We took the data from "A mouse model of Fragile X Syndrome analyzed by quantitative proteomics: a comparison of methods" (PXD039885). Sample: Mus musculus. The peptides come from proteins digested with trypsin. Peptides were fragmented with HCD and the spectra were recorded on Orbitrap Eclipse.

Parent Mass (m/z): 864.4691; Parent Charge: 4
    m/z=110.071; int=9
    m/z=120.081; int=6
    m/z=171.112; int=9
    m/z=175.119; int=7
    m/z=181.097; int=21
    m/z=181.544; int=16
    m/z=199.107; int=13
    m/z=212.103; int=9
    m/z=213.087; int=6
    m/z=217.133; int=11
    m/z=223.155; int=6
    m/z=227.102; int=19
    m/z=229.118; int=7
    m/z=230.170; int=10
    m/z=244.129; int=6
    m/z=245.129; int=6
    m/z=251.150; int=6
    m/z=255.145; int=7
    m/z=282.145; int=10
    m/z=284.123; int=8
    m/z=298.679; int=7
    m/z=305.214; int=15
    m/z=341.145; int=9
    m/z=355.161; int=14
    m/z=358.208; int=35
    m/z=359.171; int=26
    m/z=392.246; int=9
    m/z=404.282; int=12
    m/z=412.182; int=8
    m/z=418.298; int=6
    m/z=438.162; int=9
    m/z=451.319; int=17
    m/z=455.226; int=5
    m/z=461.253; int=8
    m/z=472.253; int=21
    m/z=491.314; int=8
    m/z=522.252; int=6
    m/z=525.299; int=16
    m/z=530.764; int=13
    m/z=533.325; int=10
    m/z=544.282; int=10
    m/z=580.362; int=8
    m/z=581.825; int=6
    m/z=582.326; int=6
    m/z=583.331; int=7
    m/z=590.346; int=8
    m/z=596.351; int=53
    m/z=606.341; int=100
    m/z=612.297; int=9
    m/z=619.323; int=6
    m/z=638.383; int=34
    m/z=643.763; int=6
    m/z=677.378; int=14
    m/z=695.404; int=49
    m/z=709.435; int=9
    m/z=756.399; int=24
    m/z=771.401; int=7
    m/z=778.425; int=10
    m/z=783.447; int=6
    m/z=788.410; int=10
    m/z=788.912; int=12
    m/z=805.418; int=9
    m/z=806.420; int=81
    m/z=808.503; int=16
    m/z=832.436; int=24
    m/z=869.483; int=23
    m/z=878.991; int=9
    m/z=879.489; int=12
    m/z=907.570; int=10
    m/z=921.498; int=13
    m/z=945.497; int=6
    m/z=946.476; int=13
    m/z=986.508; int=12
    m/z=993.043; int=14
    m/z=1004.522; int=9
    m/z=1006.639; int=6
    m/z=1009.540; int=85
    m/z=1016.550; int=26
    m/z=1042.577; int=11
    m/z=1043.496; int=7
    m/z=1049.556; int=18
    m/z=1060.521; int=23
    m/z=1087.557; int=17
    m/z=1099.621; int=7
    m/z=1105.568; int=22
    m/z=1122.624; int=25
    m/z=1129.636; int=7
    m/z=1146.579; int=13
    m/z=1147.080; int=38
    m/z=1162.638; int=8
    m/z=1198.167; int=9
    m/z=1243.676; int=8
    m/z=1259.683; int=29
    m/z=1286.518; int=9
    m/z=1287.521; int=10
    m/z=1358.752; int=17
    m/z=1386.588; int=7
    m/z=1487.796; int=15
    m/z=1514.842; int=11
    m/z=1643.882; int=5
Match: (+304.21)-SVDPENNPTLVEVLEGVVHLPETVHTAVR - 99%
Modifications: a TMTpro tag on the N-terminus; Chemical formula: C146[13C]7H249N39[15N]2O49; Theoretical neutral mass: 3453.8428 Da; Precursor mass error: +1.3 ppm; Matched intensity: 30%; Cleavages seen: 18 of 28; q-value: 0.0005; From protein: Transportin-3 (Tnpo3, Q6P2B1); Precursor neutral mass: 3453.847 Da; Order not shown by the fragments: P4-E5, P8-L10, E12-V13, G16-V17, P21-E22, T23-V24, H25-V28
Labelled peaks: y1 +R at 175.12, y5 at 583.33, y7 +TV at 783.45, y9 +PE at 1009.54, y10 +L at 1122.62, y11 +H at 1259.68, y12 +V at 1358.75, y14 +GV at 1514.84, y15 +E at 1643.88, y16²⁺ +L at 878.99, y18²⁺ +EV at 993.04, y19²⁺ +V at 1042.58, y22²⁺ +PTL at 1198.17, b1 +(+304.21)-S at 392.25, b2 +V at 491.31, b3 +D at 606.34, b5 +PE at 832.44, b6 +N at 946.48, b7 +N at 1060.52, b7-NH3 at 1043.50, PEN internal at 341.15, H immonium at 110.07, tag ion at 305.21, y16²⁺ iso1 at 879.49